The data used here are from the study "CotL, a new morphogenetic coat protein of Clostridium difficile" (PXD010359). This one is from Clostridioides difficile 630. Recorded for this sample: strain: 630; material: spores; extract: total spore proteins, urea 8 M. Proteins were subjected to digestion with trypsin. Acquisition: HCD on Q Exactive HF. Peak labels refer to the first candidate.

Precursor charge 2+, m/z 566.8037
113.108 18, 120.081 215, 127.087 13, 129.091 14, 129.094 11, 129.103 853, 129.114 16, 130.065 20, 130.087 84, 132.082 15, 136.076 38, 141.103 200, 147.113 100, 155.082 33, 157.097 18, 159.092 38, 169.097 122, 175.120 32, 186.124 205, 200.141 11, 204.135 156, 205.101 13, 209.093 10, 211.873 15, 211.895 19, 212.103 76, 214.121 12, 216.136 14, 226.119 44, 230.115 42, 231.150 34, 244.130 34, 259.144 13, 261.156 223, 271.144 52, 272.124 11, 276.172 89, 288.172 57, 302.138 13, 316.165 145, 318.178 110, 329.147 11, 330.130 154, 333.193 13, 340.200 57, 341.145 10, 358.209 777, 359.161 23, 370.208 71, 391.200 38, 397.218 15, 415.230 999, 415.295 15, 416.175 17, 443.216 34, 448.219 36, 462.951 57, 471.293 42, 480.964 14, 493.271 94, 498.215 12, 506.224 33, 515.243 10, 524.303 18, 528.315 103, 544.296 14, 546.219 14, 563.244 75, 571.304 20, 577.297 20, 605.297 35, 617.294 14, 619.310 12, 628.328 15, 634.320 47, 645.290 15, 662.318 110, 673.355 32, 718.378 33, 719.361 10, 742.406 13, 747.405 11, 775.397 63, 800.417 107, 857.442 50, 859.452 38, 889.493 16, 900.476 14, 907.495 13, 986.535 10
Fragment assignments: no assignments
Assignment: none found
Precursor neutral mass: 1131.593 Da